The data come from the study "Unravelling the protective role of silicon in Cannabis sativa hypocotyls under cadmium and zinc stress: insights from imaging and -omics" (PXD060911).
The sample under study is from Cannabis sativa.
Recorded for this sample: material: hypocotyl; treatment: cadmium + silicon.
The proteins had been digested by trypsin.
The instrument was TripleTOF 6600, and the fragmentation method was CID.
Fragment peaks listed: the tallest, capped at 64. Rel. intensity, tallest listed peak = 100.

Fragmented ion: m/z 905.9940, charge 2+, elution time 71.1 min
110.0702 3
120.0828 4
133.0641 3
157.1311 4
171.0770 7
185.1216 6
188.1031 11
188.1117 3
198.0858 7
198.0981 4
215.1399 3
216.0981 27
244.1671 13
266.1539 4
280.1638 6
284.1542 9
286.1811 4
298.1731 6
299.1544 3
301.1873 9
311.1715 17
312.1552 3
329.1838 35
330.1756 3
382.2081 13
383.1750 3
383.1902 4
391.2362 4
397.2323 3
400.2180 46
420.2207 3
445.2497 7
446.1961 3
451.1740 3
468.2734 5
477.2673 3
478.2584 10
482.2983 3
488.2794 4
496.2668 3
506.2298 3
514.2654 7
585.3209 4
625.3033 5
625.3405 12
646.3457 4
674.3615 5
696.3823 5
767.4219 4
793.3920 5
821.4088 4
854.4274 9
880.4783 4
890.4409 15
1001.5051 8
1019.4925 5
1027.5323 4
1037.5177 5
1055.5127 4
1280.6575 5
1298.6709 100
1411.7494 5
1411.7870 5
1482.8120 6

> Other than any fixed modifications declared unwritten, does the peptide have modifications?
No modifications to list.

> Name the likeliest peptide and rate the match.
NTIALPSLFSAAFSFPK [99%]

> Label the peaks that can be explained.
1298.6709 is y12 | 400.2180 is b4 | 329.1838 is b3 | 216.0981 is b2 | 311.1715 is b3-H2O | 244.1671 is y2 | 382.2081 is b4-H2O | 625.3405 is y5 | 188.1031 is a2 | 478.2584 is y4 | 301.1873 is a3 | 854.4274 is y8 | 1001.5051 is y9 | 198.0858 is b2-H2O | 1482.8120 is y14 | 696.3823 is y6 | 1280.6575 is y12-H2O | 1411.7494 is y13 | 120.0828 is imm. F | 383.1902 is b4-NH3 | 391.2362 is y3 | 767.4219 is y7 | 1027.5323 is b10-NH3 | 215.1399 is int(TI) | 312.1552 is b3-NH3 | 496.2668 is b5-NH3

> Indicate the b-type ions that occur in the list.
b2, b3 and b4.

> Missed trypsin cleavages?
Missed cleavages: none.

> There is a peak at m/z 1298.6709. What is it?
It is y12 at m/z 1298.6709: the last 12 residues (PSLFSAAFSFPK), charge 1+.